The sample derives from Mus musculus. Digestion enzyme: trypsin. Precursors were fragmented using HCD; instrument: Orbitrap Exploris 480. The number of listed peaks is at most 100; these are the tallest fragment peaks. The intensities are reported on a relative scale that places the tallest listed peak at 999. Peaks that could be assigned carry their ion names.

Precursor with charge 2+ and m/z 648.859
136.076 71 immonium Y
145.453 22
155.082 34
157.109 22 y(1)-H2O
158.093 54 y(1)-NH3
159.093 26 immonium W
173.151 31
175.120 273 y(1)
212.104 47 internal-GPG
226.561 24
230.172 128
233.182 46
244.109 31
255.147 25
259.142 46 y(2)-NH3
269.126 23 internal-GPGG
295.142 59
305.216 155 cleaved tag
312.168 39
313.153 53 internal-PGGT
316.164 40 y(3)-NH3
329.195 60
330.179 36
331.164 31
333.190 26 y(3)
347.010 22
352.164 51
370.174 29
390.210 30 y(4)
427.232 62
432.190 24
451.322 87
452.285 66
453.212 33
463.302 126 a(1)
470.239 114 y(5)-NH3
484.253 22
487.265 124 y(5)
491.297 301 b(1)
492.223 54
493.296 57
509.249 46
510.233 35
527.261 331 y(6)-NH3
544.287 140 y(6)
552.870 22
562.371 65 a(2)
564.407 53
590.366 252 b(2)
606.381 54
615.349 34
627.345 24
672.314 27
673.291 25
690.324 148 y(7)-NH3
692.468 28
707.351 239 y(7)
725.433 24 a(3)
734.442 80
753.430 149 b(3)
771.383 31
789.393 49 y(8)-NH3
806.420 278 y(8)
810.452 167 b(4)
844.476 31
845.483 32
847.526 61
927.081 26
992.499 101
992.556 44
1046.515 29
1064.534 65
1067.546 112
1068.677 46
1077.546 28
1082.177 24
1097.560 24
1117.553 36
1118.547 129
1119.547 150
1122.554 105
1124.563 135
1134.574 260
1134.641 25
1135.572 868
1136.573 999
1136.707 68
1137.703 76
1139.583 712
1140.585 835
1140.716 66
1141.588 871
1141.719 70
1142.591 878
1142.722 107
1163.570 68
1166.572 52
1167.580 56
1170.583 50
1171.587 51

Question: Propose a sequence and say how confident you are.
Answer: (+304.21)-WVYGPGGTR (almost certain, 99%)

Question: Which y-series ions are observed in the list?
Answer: y1, y3, y4, y5, y6, y7 and y8.

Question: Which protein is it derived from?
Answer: Dynactin subunit 3 (Dctn3, Q9Z0Y1), residues 20 to 28.

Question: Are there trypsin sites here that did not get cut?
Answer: None.

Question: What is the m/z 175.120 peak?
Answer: m/z 175.120: y(1), the last residue (R), charge 1+.